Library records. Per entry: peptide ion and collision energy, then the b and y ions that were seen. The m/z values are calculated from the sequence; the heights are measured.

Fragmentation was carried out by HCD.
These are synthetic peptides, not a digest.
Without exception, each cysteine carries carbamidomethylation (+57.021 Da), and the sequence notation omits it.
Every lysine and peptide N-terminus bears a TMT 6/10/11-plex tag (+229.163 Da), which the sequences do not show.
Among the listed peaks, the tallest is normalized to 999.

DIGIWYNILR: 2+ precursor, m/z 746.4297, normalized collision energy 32
175.119 899 y1 | 288.203 100 y2 | 345.197 999 b1 | 401.287 50 y3 | 458.281 350 b2 |
515.303 300 b3 | 628.387 639 b4 | 678.393 100 y5 | 814.466 549 b5 | 864.473 280 y6 |
977.557 350 y7 | 1034.578 579 y8 | 1091.572 549 b7 | 1147.662 579 y9 | 1204.656 300 b8 |
1317.740 270 b9

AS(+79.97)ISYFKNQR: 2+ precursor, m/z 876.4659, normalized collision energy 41
175.119 789 y1 | 301.207 999 b1 | 303.178 220 y2 | 417.220 170 y3 | 586.325 120 y7++ |
642.867 80 y8++ | 774.478 160 y4 | 921.547 150 y5 | 1084.610 250 y6 | 1171.642 350 y7 |
1284.726 180 y8

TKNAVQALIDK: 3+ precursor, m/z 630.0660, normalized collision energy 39
331.218 40 b1 | 344.742 40 b2++ | 376.276 649 y1 | 401.763 220 b3++ | 437.282 649 b4++ |
486.816 569 b5++ | 491.303 470 y2 | 550.845 999 b6++ | 586.364 809 b7++ | 604.387 400 y3 |
642.906 280 b8++ | 699.448 50 b9++ | 717.471 220 y4 | 756.961 80 b10++ | 779.490 30 y10++ |
788.508 220 y5 | 802.519 40 b3 | 873.556 70 b4 | 916.567 110 y6 | 972.624 70 b5 |
1015.635 30 y7 | 1086.672 10 y8 | 1100.683 30 b6 | 1171.720 30 b7 | 1200.715 10 y9 |
1284.804 20 b8

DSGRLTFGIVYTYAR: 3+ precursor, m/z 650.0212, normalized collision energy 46
175.119 999 y1 | 246.156 130 y2 | 323.180 200 b4++ | 345.197 519 b1 | 409.219 110 y3 |
430.245 20 b6++ | 432.229 140 b2 | 489.251 170 b3 | 503.780 30 b7++ | 510.267 160 y4 |
532.290 420 b8++ | 588.832 350 b9++ | 638.367 190 b10++ | 645.352 30 b4 | 673.330 190 y5 |
719.898 30 b11++ | 772.399 150 y6 | 802.433 50 y14++ | 885.483 30 y7 | 942.504 120 y8 |
1063.573 50 b8 | 1089.573 70 y9 | 1176.657 40 b9 | 1190.620 50 y10 | 1275.726 10 b10 |
1303.704 20 y11

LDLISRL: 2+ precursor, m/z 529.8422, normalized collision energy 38
132.102 130 y1 | 288.203 40 y2 | 343.254 220 b1 | 375.235 110 y3 | 458.281 999 b2 |
464.295 390 b6++ | 488.319 250 y4 | 571.365 909 b3 | 601.403 629 y5 | 684.449 480 b4 |
716.430 280 y6 | 771.481 210 b5

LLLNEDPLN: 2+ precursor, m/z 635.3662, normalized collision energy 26
133.061 90 y1 | 246.145 60 y2 | 343.198 230 y3 | 343.254 20 b1 | 456.338 40 b2 |
458.225 20 y4 | 569.422 70 b3 | 683.465 60 b4 | 812.508 100 b5 | 927.535 999 b6 |
1137.672 150 b8

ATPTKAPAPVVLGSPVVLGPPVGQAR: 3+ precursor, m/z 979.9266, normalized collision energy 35
175.119 80 y1 | 246.156 20 y2 | 301.207 210 b1 | 314.182 20 y6++ | 362.709 40 y7++ |
374.215 10 y3 | 402.255 270 b2 | 431.236 60 y4 | 479.310 180 b5++ | 514.829 539 b6++ |
530.305 20 y5 | 563.355 120 b7++ | 595.356 10 y12++ | 598.874 999 b8++ | 600.355 40 b4 |
627.357 80 y6 | 647.400 130 b9++ | 696.934 949 b10++ | 724.410 350 y7 | 746.469 779 b11++ |
781.432 599 y8 | 803.011 300 b12++ | 831.521 280 b13++ | 871.520 60 y18++ | 875.037 300 b14++ |
894.516 400 y9 | 957.613 140 b5 | 973.098 80 b16++ | 993.584 250 y10 | 1022.632 40 b17++ |
1028.651 260 b6 | 1079.174 10 b18++ | 1092.652 120 y11 | 1107.685 20 b19++ | 1125.703 20 b7 |
1169.712 40 y22++ | 1189.705 749 y12 | 1196.740 180 b8 | 1268.762 60 y24++ | 1276.737 190 y13 |
1319.286 20 y25++ | 1333.759 679 y14 | 1382.330 10 b25++ | 1392.861 100 b10 | 1446.843 380 y15 |
1491.930 50 b11 | 1545.911 210 y16 | 1605.014 20 b12 | 1644.979 50 y17 | 1662.035 30 b13 |
1742.032 270 y18 | 1749.068 40 b14 | 1813.069 40 y19 | 1910.122 170 y20 | 1981.159 40 y21

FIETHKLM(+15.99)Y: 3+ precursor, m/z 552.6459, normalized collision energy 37
182.081 80 y1 | 329.117 90 y2 | 377.239 260 b1 | 429.240 430 b5++ | 442.201 30 y3 |
468.762 20 y5++ | 490.323 360 b2 | 519.286 30 y6++ | 607.869 330 b6++ | 619.365 939 b3 |
664.411 70 b7++ | 720.413 999 b4 | 799.459 70 y4 | 857.472 70 b5

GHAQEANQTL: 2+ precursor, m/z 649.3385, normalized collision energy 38
132.102 100 y1 | 233.150 120 y2 | 287.192 80 b1 | 376.698 999 b5++ | 412.217 619 b6++ |
424.251 450 b2 | 469.238 709 b7++ | 495.288 549 b3 | 533.267 190 b8++ | 623.346 450 b4 |
752.389 470 b5 | 823.426 340 b6 | 937.469 420 b7